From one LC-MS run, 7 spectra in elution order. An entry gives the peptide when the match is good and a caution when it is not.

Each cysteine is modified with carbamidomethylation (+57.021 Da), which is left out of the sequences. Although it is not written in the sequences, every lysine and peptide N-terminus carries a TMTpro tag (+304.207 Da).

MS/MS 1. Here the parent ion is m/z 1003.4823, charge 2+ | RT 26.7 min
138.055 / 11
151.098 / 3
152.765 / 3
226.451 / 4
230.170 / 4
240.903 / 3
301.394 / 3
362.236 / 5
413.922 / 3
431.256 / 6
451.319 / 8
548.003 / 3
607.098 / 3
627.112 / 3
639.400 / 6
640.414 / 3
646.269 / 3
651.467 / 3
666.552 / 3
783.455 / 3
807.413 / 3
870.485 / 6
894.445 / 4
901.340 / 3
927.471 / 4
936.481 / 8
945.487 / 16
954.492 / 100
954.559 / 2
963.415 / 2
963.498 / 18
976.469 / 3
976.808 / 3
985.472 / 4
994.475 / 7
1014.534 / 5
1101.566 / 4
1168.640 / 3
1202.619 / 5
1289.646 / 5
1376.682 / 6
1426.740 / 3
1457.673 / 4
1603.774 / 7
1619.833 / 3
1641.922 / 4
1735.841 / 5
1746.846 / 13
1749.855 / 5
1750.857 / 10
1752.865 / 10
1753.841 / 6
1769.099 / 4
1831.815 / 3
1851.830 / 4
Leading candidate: GS(+79.97)TSSTSGSSGSSTK
ID confidence: 0.90
Next best: GST(+79.97)SSTSGSSGSSTK 0.05
PTMs: phosphorylation on S2; Error: +0.1 ppm; Backbone bonds with an ion: 10 of 14; Neutral mass: 2004.950 Da; Residues whose order the peaks leave open: S2-T3, G8-S9, G11-S12, S13-T14
Peak labels for the leading candidate: 451.319 y1 | 639.400 y3 | 783.455 y5 | 870.485 y6 | 1014.534 y8 | 1101.566 y9 | 1202.619 y10 | 1289.646 y11 | 1376.682 y12 | 362.236 b1 | 431.256 b2-98 | 807.413 b6-98 | 894.445 b7-98 | 1457.673 b14-98 | 954.492 prec-98^2+ | 994.475 prec-18^2+

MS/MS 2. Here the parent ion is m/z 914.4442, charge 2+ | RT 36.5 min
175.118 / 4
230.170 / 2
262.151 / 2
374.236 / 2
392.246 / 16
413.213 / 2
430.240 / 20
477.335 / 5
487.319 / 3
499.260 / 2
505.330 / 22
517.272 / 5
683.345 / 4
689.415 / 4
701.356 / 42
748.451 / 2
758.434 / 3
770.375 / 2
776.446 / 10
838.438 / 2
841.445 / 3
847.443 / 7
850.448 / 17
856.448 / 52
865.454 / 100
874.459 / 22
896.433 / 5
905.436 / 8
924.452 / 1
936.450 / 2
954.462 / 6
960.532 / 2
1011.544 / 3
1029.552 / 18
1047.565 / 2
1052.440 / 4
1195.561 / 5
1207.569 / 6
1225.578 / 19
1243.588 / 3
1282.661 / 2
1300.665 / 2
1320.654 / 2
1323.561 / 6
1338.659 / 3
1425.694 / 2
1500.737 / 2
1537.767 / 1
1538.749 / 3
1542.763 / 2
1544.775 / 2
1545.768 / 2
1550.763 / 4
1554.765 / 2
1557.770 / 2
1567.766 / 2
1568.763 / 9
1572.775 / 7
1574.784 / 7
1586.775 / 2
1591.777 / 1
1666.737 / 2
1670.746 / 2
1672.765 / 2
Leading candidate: SLPSSPSS(+79.97)PSSPASR
ID confidence: 0.90
Next best: SLPSSPSSPS(+79.97)SPASR 0.05
PTMs: phosphorylation on S8; Error: +0.1 ppm; Backbone bonds with an ion: 10 of 14; Neutral mass: 1826.874 Da; Residues whose order the peaks leave open: P3-S4, P6-S7, P9-S10, P12-A13
Peak labels for the leading candidate: 175.118 y1 | 262.151 y2 | 430.240 y4 | 517.272 y5 | 701.356 y7 | 1052.440 y10 | 1323.561 y13 | 392.246 b1 | 505.330 b2 | 689.415 b4 | 776.446 b5 | 960.532 b7 | 413.213 y4-17 | 499.260 y5-18 | 683.345 y7-18 | 770.375 y8-98 | 954.462 y10-98 | 1225.578 y13-98 | 1338.659 y14-98 | 487.319 b2-18 | 758.434 b5-18 | 1029.552 b8-98 | 1300.665 b11-98 | 477.335 a2 | 748.451 a5 | 865.454 prec-98^2+ | 905.436 prec-18^2+

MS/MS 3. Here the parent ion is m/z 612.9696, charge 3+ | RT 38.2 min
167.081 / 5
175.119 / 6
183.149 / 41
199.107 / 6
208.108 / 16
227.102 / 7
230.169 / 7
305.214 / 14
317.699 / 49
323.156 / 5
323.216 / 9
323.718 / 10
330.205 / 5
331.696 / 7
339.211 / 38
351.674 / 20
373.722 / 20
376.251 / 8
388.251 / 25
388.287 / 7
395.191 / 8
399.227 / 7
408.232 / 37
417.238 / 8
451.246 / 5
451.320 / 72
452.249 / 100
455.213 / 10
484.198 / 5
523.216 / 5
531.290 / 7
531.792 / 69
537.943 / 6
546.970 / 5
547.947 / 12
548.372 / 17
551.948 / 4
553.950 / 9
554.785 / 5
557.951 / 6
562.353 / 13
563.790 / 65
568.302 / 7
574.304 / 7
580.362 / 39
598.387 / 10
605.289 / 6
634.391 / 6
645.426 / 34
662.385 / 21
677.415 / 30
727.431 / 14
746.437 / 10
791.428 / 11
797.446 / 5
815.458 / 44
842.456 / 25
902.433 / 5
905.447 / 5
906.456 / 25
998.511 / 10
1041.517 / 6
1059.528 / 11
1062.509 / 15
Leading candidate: M(+15.99)PIEDSS(+79.97)PEK
ID confidence: 0.90
Next best: M(+15.99)PIEDS(+79.97)SPEK 0.10
PTMs: oxidation on M1 and phosphorylation on S7; Error: -0.2 ppm; Backbone bonds with an ion: 7 of 9; Neutral mass: 1835.887 Da; Residues whose order the peaks leave open: P2-I3, S6-S7
Peak labels for the leading candidate: 451.320 y1 | 580.362 y2 | 677.415 y3 | 339.211 y3^2+ | 452.249 b1 | 662.385 b3 | 791.428 b4 | 906.456 b5 | 562.353 y2-18 | 330.205 y3-18^2+ | 746.437 y4-98 | 373.722 y4-98^2+ | 417.238 y5-98^2+ | 531.290 b2-18 | 598.387 b3-64 | 727.431 b4-64 | 842.456 b5-64 | 1062.509 b7-98 | 634.391 a3 | 455.213 int(PIED) | 305.214 whole tag

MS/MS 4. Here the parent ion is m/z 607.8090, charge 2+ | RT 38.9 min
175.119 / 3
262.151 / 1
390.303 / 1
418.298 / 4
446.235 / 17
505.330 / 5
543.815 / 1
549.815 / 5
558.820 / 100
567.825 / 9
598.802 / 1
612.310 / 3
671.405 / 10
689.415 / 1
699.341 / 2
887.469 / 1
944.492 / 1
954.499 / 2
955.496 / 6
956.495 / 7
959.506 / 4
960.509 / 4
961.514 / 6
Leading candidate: LSPS(+79.97)PSSR
ID confidence: 0.95
PTMs: phosphorylation on S4; Error: +0.5 ppm; Backbone bonds with an ion: 5 of 7; Neutral mass: 1213.603 Da; Residues whose order the peaks leave open: P3-S4, P5-S6
Peak labels: 175.119 y1 | 262.151 y2 | 446.235 y4 | 418.298 b1 | 505.330 b2 | 612.310 y6-98 | 699.341 y7-98 | 671.405 b4-98 | 390.303 a1 | 558.820 prec-98^2+ | 598.802 prec-18^2+

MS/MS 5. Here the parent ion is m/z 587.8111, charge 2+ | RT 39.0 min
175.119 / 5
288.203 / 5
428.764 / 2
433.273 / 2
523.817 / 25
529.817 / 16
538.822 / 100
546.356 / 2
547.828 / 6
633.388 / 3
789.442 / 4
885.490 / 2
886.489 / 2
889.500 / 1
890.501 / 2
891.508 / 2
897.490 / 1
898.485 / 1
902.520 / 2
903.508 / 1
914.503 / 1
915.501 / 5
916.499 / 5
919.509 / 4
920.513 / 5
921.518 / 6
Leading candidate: GALSSS(+79.97)LR
ID confidence: 0.50
Next best: GALSS(+79.97)SLR 0.45
Neutral mass: 1173.608 Da
Peak labels for the leading candidate: 175.119 y1 | 288.203 y2 | 433.273 b2 | 546.356 b3 | 633.388 b4 | 789.442 b6-98 | 902.520 b7-98 | 538.822 prec-98^2+

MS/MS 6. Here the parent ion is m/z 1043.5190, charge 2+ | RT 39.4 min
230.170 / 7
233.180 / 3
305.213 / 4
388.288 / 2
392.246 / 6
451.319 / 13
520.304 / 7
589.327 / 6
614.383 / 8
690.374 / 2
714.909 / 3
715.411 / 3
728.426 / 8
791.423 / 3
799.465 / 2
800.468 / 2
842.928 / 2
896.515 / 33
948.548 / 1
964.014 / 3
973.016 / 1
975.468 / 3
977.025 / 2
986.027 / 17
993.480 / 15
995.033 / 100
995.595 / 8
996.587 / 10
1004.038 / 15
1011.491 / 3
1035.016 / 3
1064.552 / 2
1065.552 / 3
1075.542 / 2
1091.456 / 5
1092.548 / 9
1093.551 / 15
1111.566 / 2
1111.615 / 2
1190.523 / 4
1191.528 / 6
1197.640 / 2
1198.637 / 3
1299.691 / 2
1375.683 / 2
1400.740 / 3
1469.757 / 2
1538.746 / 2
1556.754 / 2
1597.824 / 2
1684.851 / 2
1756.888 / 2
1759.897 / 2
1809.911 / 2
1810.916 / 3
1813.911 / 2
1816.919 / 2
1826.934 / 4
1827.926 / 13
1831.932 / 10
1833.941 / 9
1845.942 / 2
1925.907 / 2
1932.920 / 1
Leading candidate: SQS(+79.97)TTSDVPANYK
ID confidence: 0.80
Next best: SQST(+79.97)TSDVPANYK 0.10; SQSTT(+79.97)SDVPANYK 0.05
Neutral mass: 2085.023 Da
Peak labels for the leading candidate: 451.319 y1 | 614.383 y2 | 728.426 y3 | 799.465 y4 | 896.515 y5 | 1197.640 y8 | 392.246 b1 | 520.304 b2 | 1091.456 b7 | 1190.523 b8 | 589.327 b3-98 | 690.374 b4-98 | 791.423 b5-98 | 993.480 b7-98 | 1092.548 b8-98 | 1035.016 prec-17^2+ | 305.213 whole tag | 1191.528 b8 13C

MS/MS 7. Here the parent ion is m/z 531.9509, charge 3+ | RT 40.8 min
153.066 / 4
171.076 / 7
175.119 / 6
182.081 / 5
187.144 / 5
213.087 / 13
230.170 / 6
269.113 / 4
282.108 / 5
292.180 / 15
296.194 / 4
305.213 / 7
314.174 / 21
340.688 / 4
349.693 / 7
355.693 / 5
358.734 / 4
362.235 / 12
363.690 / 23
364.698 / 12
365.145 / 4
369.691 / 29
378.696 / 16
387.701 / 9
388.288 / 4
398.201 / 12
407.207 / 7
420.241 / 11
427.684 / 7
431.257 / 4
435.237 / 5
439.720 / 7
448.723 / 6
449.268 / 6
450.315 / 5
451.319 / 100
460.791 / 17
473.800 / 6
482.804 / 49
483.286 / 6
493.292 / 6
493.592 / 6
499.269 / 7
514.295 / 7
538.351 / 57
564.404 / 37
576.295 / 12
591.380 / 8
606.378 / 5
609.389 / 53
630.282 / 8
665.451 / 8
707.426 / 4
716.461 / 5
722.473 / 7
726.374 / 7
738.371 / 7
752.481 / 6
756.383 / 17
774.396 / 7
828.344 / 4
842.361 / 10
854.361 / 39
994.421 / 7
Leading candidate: DSS(+79.97)PTLASK
ID confidence: 0.80
Next best: DS(+79.97)SPTLASK 0.15
Neutral mass: 1592.831 Da
Peak labels for the leading candidate: 451.319 y1 | 538.351 y2 | 609.389 y3 | 722.473 y4 | 460.791 y6^2+ | 420.241 b1 | 591.380 y3-18 | 296.194 y3-18^2+ | 576.295 b3-98 | 774.396 b5-98 | 854.361 b5-18 | 305.213 whole tag

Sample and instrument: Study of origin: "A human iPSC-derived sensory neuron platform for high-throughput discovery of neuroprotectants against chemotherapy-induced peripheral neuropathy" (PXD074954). The sample is from Homo sapiens. Sample conditions: run type: fraction series; extract: Fe-NTA phosphopeptide enrichment; fraction: 16. Digestion enzyme: trypsin. Instrument: Orbitrap Ascend, HCD.